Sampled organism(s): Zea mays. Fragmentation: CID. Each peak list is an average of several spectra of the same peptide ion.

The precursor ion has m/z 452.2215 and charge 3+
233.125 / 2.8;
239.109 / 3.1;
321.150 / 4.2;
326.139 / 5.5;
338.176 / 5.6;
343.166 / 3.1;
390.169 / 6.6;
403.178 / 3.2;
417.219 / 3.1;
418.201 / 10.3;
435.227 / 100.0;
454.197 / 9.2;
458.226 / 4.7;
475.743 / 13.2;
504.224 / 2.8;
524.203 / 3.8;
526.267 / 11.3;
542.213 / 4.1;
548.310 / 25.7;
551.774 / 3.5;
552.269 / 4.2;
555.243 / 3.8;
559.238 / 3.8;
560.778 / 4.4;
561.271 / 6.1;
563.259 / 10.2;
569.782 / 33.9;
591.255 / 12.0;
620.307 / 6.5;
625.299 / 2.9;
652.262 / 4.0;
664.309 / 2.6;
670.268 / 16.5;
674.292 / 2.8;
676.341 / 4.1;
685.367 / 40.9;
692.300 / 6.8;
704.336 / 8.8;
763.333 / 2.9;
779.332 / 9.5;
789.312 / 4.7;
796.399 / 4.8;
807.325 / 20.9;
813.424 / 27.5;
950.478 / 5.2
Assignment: DTSTHQHIPYR 99%
Modified residues: none
Monoisotopic mass: 1353.6426 Da
Explained intensity: 82%
Fragment matches: 239.11 = internal TH; 321.15 = y2-NH3; 326.14 = internal STH; 338.18 = y2; 403.18 = internal HQH; 417.22 = y3-H2O; 418.20 = y3-NH3; 435.23 = y3; 454.20 = internal STHQ; 475.74 = y7(2+); 504.22 = internal THQH; 524.20 = b5-H2O; 526.27 = y8(2+); 542.21 = b5; 548.31 = y4; 560.78 = y9-H2O(2+); 561.27 = y9-NH3(2+); 569.78 = y9(2+); 620.31 = y10(2+); 652.26 = b6-H2O; 670.27 = b6; 685.37 = y5; 779.33 = a7; 789.31 = b7-H2O; 796.40 = y6-NH3; 807.33 = b7; 813.42 = y6; 950.48 = y7